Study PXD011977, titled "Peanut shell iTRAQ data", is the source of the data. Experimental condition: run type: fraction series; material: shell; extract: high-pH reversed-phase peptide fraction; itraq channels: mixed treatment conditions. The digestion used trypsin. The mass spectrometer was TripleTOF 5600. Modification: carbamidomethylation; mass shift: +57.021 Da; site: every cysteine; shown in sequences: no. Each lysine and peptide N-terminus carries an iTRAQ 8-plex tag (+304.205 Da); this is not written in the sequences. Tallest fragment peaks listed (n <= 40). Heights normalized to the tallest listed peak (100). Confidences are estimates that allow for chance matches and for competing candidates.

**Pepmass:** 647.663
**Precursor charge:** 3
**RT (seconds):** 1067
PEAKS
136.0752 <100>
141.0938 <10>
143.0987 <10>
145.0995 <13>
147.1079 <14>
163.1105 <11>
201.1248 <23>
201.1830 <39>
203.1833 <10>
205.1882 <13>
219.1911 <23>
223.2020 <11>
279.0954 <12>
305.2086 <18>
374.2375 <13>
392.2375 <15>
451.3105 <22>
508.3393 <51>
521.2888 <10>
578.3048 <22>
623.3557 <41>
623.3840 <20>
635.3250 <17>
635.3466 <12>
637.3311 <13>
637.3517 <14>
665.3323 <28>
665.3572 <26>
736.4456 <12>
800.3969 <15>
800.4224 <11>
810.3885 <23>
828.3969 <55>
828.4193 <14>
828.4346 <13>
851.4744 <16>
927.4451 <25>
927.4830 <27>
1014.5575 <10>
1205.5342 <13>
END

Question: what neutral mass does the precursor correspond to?
That works out to 1939.967 Da: (m/z − 1.00728) × 3.

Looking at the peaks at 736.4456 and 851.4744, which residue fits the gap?
A difference of 115.0288 is observed; it matches aspartate (D), residue mass 115.0269.

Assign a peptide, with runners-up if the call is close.
SEGSYVYDIN[Deamidated]GK
How sure: 99%
Competing matches: none close

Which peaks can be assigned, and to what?
immonium Y = 136.0752, b5+ = 828.3969, y2+ = 508.3393, y3+ = 623.3557, b4+ = 665.3323, b6+ = 927.4830, b5-H2O+ = 810.3885, b3+ = 578.3048, y1+ = 451.3105, whole tag = 305.2086, y5+ = 851.4744, b1+ = 392.2375, b8+ = 1205.5342, y4+ = 736.4456, YD internal = 279.0954, y6+ = 1014.5575, b2+ = 521.2888

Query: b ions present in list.
b1, b2, b3, b4, b5, b6 and b8.

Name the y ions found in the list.
y1, y2, y3, y4, y5 and y6.

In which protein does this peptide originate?
Uncharacterized protein (Ahy_B03g067675, A0A445A7Q0), residues 143 to 154; it is shared, with other genes numbering 1.

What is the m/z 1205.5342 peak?
At m/z 1205.5342 the ion is b8+, which denotes the first 8 residues (SEGSYVYD), charge 1+.